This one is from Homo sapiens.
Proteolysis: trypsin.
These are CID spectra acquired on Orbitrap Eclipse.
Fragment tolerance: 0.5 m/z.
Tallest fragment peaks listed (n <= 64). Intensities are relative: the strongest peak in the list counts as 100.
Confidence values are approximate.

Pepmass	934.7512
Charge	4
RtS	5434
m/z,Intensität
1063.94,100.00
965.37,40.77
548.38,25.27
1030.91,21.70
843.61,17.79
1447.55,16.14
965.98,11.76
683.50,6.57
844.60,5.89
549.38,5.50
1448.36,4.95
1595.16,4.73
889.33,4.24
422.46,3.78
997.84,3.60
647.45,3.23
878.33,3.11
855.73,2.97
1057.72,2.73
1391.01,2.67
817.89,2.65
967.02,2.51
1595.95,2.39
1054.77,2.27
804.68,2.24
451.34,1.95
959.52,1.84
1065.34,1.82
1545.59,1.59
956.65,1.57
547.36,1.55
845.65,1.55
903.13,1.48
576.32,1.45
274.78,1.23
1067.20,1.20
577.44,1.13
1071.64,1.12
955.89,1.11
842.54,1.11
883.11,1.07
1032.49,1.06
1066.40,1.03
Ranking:
1. [+304.2071]-RN[+0.9840]GAAGPHSPDPLLDEQAFGDLTDLPVVPK[+304.2071], 0.85
2. [+304.2071]-R[+0.9840]NGAAGPHSPDPLLDEQAFGDLTDLPVVPK[+304.2071], 0.05
Modifications: a TMTpro tag on the N-terminus, deamidation on N2 and a TMTpro tag on K30; Chemical formula: C154[13C]14H265N39[15N]4O52; Precursor error: -0.2 ppm; Cleavages seen: 11 of 29; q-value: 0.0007; Source protein: Cdc42 effector protein 4 (CDC42EP4, Q9H3Q1); Location: 166-195; Taxon: Homo sapiens; Order taken from the database: R1-N2, G3-D11, P12-D21
Peak assignments under the best match: 1063.94 = b_28+++, 965.37 = b_25+++, 548.38 = y_2, 1030.91 = b_17++ or b_27+++, 843.61 = y_5, 1447.55 = b_25++, 683.50 = b_11++, 844.60 = y_5 13C, 549.38 = y_2 13C, 1595.16 = b_28++, 889.33 = b_23+++, 422.46 = y_5++, 997.84 = b_26+++, 647.45 = y_3, 855.73 = b_22+++, 1391.01 = b_24++, 817.89 = b_21+++, 1054.77 = y_7-NH3, 451.34 = y_1, 576.32 = b_2